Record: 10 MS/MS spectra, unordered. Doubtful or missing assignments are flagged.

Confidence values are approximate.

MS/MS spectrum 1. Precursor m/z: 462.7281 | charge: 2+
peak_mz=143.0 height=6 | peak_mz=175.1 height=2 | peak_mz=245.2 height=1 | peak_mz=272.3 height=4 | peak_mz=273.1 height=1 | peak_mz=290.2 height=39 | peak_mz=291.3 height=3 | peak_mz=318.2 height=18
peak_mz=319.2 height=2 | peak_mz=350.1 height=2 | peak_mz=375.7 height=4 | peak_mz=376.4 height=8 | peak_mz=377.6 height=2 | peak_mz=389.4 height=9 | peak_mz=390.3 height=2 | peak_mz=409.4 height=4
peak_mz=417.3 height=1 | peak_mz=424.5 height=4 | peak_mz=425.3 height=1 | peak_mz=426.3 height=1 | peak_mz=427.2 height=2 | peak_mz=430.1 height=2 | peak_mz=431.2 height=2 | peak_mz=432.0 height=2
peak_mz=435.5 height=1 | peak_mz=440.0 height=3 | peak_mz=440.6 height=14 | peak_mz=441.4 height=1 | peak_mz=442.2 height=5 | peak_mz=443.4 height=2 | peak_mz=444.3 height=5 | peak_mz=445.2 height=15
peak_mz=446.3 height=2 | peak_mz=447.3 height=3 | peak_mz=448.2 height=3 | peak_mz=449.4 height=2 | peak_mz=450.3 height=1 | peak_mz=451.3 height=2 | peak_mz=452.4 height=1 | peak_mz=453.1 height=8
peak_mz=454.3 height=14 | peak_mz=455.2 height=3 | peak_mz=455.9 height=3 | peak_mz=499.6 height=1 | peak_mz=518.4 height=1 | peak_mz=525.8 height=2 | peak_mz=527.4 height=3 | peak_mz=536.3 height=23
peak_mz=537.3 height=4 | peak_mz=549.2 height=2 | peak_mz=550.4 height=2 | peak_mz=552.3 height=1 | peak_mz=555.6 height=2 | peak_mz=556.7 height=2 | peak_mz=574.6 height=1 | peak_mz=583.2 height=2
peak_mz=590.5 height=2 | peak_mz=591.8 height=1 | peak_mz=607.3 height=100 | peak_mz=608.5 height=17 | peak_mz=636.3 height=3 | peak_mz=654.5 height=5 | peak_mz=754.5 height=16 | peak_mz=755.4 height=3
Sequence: (+57.02)-LFAC(+57.02)SNR (high)
Mass error: +14.4 ppm | Intensity explained: 62% | Taxon: Mus musculus | Residues the ladder does not order: N6-R7
Labelled peaks: 607.3 y5, 290.2 a2, 536.3 y4, 318.2 b2, 608.5 y5 13C, 754.5 y6, 389.4 b3, 376.4 y3, 537.3 y4 13C, 272.3 y2-NH3, 636.3 b5, 755.4 y6 13C, 377.6 y3 13C, 549.2 b4, 390.3 b3 13C

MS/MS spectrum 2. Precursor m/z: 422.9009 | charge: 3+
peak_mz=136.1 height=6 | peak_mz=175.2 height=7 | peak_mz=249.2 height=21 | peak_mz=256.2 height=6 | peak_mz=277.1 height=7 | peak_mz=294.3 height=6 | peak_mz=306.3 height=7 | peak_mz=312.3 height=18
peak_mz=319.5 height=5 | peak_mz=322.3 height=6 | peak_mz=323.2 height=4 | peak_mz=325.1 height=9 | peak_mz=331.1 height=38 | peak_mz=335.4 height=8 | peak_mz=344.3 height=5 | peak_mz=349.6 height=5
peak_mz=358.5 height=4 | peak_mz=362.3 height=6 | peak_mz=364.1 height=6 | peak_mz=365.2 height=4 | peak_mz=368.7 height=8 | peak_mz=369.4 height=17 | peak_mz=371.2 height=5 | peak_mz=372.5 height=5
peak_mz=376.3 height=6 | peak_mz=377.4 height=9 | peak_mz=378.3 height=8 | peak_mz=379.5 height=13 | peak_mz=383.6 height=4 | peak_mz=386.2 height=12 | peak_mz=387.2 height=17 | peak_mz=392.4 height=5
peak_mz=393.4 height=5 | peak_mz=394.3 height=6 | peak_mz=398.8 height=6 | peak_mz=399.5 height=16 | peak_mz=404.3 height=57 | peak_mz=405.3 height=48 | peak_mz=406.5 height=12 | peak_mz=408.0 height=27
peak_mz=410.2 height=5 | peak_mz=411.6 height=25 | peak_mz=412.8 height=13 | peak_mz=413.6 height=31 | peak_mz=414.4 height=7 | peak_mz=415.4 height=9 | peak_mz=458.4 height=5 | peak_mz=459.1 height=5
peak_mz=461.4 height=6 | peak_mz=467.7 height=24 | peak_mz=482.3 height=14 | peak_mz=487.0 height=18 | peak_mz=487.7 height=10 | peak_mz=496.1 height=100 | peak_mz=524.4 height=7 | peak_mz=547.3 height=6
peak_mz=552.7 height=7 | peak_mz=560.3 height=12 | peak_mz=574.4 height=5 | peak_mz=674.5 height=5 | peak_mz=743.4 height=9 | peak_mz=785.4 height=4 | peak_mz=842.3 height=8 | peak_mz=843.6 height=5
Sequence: YIH(+57.02)SANVLHR (low); alternatively YIHSANVLH(+57.02)R (very low)
These differ only in where the modification sits.
Labelled peaks (best match): 496.1 y8 2+, 331.1 y8 3+, 249.2 a2, 312.3 y2, 743.4 b6, 842.3 b7, 175.2 y1, 524.4 y4, 277.1 b2, 398.8 y7 2+

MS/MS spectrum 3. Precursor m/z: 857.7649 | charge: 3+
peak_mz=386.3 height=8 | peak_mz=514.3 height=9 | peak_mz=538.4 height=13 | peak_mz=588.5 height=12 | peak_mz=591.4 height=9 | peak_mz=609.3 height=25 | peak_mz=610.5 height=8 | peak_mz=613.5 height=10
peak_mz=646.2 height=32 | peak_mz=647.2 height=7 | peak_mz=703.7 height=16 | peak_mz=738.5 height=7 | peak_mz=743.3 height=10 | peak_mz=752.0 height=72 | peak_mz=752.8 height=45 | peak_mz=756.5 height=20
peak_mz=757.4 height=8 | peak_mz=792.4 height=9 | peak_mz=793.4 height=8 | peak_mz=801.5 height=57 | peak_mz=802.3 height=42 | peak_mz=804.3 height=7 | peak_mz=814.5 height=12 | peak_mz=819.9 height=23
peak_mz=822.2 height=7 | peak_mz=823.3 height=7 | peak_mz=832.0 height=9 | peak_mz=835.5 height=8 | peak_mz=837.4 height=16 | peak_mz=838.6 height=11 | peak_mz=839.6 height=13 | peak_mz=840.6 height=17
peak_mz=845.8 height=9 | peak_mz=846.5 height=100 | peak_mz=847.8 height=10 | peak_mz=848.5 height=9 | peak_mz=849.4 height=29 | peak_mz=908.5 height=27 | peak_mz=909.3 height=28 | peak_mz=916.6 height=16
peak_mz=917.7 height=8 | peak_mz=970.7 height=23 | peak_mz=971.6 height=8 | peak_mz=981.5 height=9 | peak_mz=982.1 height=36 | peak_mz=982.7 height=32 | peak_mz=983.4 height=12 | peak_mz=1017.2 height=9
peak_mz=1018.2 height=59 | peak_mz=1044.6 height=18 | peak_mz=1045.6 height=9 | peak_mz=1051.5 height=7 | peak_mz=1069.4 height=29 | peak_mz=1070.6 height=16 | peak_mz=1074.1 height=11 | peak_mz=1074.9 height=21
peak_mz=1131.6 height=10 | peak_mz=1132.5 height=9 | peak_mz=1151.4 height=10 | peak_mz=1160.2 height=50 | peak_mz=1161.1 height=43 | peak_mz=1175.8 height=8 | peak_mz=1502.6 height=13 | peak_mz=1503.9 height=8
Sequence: DHGDLAFVDVPN(+0.98)DSSFQIVKNPR (high); alternatively DHGDLAFVDVPNDSSFQ(+0.98)IVKNPR (very low)
These differ only in where the modification sits.
Mass error: +12.7 ppm | Intensity explained: 39% | Taxon: Mus musculus | Residues the ladder does not order: D1-H2, V8-D9, S14-I18, N21-R23
Labelled peaks (best match): 752.0 y13 2+, 801.5 y14 2+, 1160.2 y21 2+, 982.1 y17 2+, 646.2 y11 2+, 1069.4 b10, 908.5 y16 2+, 609.3 b6, 756.5 b7, 1070.6 b10 13C, 703.7 y12 2+, 538.4 b5, 588.5 y10 2+, 1074.1 y19 2+, 613.5 y5, 1131.6 y20 2+, 591.4 b6-H2O, 514.3 y4, 1175.8 y10, 757.4 b7 13C, 386.3 y3, 1051.5 b10-H2O, 738.5 b7-H2O

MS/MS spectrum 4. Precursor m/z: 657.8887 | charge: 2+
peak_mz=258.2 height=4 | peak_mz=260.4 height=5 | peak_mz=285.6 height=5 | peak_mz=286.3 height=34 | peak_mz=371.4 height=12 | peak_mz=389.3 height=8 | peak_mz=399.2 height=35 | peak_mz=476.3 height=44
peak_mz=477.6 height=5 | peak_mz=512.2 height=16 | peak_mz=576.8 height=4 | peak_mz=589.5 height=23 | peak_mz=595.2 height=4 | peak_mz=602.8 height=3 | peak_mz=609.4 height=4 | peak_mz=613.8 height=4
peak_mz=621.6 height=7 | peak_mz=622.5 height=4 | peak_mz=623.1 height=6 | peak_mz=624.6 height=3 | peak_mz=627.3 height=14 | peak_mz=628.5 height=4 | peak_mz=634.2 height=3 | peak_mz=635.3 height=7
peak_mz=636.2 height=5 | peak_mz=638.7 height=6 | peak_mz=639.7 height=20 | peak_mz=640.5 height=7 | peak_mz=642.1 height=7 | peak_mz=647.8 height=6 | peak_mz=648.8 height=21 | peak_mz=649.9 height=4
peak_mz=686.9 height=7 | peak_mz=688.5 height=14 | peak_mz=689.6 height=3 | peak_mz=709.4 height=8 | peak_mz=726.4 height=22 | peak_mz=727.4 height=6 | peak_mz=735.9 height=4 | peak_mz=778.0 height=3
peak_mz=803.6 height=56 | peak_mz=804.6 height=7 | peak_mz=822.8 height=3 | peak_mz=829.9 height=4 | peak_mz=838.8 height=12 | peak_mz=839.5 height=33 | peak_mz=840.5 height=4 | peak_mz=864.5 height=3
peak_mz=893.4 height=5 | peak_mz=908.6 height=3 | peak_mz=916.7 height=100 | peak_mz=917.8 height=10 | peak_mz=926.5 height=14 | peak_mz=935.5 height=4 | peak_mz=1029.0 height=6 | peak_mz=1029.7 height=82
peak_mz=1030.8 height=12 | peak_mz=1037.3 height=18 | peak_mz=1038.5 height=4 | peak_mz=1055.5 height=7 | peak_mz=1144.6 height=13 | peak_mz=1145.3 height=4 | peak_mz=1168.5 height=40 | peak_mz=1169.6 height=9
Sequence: (+57.02)-LDILDVLSEIK (high)
Mass error: +14.1 ppm | Intensity explained: 77% | Taxon: Mus musculus | Residues the ladder does not order: none
Labelled peaks: 916.7 y8, 1029.7 y9, 803.6 y7, 476.3 y4, 1168.5 b10, 399.2 b3, 286.3 b2, 839.5 b7, 589.5 y5, 726.4 b6, 648.8 p-H2O 2+, 512.2 b4, 926.5 b8, 627.3 b5, 688.5 y6, 1144.6 y10, 371.4 a3 or y3-H2O, 1030.8 y9 13C, 917.8 y8 13C, 1169.6 b10 13C, 389.3 y3, 804.6 y7 13C, 1055.5 b9, 727.4 b6 13C, 260.4 y2, 840.5 b7 13C, 609.4 b5-H2O, 258.2 a2, 908.6 b8-H2O, 689.6 y6 13C

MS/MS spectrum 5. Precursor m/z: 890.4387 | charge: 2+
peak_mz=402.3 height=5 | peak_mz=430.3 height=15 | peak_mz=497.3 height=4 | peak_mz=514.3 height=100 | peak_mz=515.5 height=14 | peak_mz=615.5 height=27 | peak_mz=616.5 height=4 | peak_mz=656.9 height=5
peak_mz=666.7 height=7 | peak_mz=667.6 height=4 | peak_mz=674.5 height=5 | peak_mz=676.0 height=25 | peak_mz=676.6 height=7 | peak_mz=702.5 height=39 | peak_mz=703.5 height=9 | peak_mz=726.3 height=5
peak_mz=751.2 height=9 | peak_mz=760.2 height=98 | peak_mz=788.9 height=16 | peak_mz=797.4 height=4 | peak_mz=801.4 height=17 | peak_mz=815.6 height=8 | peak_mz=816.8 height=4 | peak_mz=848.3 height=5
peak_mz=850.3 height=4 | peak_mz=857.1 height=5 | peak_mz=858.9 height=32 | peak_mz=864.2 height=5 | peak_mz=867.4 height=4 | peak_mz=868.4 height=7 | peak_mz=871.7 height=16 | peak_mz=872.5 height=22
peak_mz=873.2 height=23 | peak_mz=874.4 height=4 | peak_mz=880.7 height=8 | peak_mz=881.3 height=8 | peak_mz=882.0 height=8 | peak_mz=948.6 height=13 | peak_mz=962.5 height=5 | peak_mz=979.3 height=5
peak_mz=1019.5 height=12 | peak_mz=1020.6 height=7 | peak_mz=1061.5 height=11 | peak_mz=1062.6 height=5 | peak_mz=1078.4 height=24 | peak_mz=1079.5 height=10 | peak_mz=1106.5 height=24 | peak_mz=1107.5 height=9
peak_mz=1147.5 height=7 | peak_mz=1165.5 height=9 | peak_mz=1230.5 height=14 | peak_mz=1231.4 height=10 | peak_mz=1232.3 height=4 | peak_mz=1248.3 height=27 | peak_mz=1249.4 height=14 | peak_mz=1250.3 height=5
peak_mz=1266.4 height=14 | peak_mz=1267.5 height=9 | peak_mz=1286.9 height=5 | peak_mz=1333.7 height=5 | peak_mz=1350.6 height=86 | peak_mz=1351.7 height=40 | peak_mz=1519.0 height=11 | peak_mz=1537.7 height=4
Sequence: (+57.02)-FGPAPFSAM(+15.99)VSTPQNR (moderate)
Labelled peaks: 514.3 y4, 760.2 y14 2+, 1350.6 y12, 1351.7 y12 13C, 702.5 y6, 615.5 y5, 676.0 y12 2+, 1078.4 b10, 1106.5 y10, 801.4 y7, 430.3 b4, 1266.4 b12, 515.5 y4 13C, 948.6 y8, 1019.5 y9, 1519.0 y14, 1079.5 b10 13C, 1107.5 y10 13C, 1165.5 b11, 703.5 y6 13C, 1267.5 b12 13C, 881.3 p-H2O 2+, 1147.5 b11-H2O, 1020.6 y9 13C, 674.5 b6, 979.3 b9, 402.3 a4, 1333.7 y12-NH3, 616.5 y5 13C, 497.3 y4-NH3

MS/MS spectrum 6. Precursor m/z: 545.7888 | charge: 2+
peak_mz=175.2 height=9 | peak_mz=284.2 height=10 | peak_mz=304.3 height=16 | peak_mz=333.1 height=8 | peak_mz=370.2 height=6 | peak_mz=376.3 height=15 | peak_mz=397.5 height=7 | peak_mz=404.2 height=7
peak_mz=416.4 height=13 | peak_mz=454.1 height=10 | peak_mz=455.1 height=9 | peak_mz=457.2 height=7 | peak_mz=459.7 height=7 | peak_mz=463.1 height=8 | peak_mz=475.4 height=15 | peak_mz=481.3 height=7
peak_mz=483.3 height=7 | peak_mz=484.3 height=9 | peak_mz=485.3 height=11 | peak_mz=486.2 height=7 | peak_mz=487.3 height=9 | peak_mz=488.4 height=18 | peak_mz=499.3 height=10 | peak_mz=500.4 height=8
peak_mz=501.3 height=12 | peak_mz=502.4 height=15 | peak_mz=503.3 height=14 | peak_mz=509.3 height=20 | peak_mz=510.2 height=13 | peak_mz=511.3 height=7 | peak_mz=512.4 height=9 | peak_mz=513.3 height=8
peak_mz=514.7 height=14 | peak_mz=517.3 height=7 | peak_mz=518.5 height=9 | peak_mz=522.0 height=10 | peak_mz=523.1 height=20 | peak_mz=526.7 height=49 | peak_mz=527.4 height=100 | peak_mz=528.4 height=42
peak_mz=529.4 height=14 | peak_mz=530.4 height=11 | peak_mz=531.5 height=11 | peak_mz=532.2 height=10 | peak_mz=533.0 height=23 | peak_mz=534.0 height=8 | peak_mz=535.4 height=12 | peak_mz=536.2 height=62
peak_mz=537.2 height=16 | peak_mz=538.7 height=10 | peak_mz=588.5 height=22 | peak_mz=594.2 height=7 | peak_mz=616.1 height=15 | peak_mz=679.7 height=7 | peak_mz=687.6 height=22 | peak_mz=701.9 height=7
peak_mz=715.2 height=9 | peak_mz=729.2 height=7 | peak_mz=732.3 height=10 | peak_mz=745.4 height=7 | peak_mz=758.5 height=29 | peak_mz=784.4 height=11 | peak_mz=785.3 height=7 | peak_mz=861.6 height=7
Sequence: (+57.02)-DC(+57.02)AVIVTQK (moderate); alternatively D(+57.02)C(+57.02)AVIVTQK (very low)
These differ only in where the modification sits.
Taxon: Mus musculus
Labelled peaks (best match): 758.5 y7, 588.5 y5, 687.6 y6, 475.4 y4, 376.3 y3, 485.3 b4-H2O, 333.1 b2, 404.2 b3

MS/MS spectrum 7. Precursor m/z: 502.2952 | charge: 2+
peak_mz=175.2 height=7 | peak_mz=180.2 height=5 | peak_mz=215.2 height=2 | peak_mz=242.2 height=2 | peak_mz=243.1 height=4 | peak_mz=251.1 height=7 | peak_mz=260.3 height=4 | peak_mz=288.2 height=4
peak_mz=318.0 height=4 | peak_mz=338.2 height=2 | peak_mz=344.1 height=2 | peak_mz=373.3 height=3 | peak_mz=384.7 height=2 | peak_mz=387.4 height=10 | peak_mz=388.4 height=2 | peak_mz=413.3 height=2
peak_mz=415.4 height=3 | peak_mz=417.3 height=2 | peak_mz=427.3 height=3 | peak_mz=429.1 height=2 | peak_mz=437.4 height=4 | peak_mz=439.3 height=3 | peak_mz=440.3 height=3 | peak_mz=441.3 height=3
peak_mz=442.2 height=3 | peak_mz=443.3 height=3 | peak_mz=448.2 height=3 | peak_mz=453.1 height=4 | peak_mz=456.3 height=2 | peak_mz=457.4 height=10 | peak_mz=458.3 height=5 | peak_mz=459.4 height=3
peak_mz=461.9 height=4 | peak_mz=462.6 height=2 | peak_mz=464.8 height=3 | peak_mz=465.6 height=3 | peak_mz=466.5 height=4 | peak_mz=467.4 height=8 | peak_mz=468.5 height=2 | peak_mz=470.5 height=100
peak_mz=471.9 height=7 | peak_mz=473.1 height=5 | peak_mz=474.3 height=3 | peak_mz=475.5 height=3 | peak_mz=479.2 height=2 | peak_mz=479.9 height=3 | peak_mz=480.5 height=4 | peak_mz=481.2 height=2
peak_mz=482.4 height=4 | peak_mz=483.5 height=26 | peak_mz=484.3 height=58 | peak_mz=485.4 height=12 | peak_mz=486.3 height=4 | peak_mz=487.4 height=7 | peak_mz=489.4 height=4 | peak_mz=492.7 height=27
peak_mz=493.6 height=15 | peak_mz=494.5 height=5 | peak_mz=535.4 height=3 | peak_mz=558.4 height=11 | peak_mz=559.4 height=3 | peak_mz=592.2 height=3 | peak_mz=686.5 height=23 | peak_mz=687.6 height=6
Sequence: (+57.02)-IM(+15.99)KAQALR (high)
Mass error: +11.4 ppm | Intensity explained: 11% | Residues the ladder does not order: I1-M2, A4-A6
Labelled peaks: 686.5 y6, 558.4 y5, 175.2 y1, 687.6 y6 13C, 288.2 y2, 559.4 y5 13C

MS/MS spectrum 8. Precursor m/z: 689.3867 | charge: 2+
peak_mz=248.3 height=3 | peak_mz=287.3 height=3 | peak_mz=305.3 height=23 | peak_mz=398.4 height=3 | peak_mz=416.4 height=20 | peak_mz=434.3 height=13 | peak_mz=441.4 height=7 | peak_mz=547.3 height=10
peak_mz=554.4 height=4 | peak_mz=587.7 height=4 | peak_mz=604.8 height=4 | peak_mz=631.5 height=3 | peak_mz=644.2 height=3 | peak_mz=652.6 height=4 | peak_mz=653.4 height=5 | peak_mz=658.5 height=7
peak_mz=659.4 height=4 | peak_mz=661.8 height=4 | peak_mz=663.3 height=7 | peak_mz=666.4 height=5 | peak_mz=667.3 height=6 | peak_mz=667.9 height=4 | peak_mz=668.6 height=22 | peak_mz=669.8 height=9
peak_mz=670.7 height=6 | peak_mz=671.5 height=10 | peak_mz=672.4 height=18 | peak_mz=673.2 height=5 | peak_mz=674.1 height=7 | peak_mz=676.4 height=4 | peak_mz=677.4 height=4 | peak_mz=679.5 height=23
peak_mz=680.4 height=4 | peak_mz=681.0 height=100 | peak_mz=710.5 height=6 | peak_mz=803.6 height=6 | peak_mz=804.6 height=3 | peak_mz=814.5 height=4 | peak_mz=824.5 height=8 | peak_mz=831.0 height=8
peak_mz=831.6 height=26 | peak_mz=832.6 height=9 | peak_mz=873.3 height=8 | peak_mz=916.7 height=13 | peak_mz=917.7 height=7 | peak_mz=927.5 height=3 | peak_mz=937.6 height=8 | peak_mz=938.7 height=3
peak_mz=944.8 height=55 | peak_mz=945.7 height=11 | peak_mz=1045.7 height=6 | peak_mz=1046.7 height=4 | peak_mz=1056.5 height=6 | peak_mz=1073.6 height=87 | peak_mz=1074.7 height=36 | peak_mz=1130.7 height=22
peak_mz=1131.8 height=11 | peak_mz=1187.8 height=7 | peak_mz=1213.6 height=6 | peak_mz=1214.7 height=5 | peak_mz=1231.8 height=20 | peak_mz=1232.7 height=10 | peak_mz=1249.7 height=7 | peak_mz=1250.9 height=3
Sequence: (+57.02)-LNRLNYIEGTK (high)
Mass error: +12.8 ppm | Intensity explained: 60% | Taxon: Mus musculus | Residues the ladder does not order: L1-R3
Labelled peaks: 1073.6 b8, 944.8 b7, 1074.7 b8 13C, 831.6 b6, 305.3 y3, 1130.7 b9, 668.6 b5, 1231.8 b10, 416.4 b6 2+ or y4-H2O, 434.3 y4, 916.7 a7, 945.7 b7 13C, 1131.8 b9 13C, 547.3 y5 or y9 2+, 1232.7 b10 13C, 832.6 b6 13C, 824.5 y7, 937.6 y8, 441.4 b3, 803.6 a6, 710.5 y6, 1213.6 b10-H2O, 1045.7 a8, 554.4 b4, 814.5 b6-NH3, 248.3 y2, 287.3 y3-H2O, 938.7 y8 13C, 927.5 b7-NH3

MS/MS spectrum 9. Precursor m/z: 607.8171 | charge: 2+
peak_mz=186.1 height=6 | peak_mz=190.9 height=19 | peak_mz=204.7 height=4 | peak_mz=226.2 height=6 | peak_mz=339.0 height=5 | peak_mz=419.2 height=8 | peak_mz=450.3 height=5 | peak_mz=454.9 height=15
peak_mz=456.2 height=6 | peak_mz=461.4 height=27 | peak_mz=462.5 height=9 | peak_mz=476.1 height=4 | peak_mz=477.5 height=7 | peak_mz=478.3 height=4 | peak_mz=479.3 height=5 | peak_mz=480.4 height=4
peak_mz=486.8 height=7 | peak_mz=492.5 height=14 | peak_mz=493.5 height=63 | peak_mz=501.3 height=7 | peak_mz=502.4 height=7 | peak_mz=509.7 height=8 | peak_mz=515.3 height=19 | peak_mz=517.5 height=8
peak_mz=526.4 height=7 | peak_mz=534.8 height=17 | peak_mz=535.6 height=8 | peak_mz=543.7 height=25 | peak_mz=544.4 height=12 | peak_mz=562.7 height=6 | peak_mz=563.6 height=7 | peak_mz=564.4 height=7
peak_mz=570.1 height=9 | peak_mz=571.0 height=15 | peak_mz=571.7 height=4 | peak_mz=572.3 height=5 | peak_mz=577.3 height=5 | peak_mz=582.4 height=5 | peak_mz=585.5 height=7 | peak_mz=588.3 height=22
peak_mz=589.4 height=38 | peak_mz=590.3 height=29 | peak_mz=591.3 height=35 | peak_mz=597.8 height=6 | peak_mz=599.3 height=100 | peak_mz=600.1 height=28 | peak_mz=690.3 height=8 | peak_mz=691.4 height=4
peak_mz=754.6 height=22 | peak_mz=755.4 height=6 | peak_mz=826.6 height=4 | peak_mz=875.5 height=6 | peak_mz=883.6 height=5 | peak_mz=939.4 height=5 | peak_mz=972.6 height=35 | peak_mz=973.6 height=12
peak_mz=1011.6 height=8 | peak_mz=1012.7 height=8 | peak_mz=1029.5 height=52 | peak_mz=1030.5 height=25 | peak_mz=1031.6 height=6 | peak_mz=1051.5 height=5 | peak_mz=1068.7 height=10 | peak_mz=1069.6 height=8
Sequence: (+57.02)-KGPGKNDNAEK (moderate); alternatively K(+57.02)GPGKNDNAEK (very low)
These differ only in where the modification sits.
Taxon: Mus musculus
Labelled peaks (best match): 599.3 p-H2O 2+, 1029.5 y10, 972.6 y9, 461.4 y4, 1030.5 y10 13C, 754.6 b7, 515.3 y10 2+, 973.6 y9 13C, 1068.7 b10, 462.5 y4 13C, 1012.7 y10-NH3, 1069.6 b10 13C, 1011.6 y10-H2O, 755.4 b7 13C, 875.5 y8, 226.2 b2-NH3, 1051.5 b10-NH3

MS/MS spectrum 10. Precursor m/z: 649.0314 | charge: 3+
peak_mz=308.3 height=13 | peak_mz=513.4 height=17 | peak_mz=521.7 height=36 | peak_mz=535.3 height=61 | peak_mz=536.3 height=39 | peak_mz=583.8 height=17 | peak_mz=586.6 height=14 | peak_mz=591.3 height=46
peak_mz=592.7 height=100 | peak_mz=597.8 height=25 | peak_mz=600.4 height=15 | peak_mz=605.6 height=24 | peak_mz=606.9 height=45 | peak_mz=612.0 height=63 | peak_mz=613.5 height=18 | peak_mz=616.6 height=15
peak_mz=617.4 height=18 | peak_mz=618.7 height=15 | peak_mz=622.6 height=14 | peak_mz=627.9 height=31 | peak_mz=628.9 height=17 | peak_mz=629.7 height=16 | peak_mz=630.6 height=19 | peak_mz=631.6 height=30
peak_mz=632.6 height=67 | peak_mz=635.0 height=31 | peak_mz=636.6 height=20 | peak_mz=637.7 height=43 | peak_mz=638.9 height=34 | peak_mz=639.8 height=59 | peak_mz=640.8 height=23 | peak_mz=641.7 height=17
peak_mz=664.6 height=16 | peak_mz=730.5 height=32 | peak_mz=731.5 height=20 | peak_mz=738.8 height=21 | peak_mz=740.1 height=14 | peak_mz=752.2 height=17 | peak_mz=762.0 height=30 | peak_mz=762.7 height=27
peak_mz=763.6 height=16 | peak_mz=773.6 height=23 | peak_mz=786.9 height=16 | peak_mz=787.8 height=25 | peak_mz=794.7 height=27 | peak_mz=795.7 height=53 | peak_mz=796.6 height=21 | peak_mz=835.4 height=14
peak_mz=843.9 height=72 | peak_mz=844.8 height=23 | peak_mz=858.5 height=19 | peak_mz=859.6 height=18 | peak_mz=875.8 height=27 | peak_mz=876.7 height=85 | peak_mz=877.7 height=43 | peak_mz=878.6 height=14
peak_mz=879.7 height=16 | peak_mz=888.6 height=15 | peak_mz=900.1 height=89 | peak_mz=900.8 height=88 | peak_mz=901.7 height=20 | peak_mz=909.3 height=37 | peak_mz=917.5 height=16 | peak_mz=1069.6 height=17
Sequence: LGGKNYELH(+57.02)PDKYILK (moderate); alternatively (+57.02)-LGGKNYELHPDKYILK (very low)
These differ only in where the modification sits.
Labelled peaks (best match): 592.7 y9 2+ or y14 3+, 900.1 b15 2+, 876.7 y7, 843.9 b14 2+, 535.3 b9 2+, 795.7 y12 2+, 877.7 y7 13C, 738.8 y11 2+, 858.5 y7-H2O or b8-NH3, 1069.6 b9, 664.6 y5

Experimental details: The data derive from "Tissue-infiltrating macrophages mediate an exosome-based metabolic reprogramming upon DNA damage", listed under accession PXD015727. Organism of origin: Mus musculus. enzyme=trypsin. For these measurements the instrument was LTQ Orbitrap. Fragment masses are of low resolution, good to about 0.5 m/z.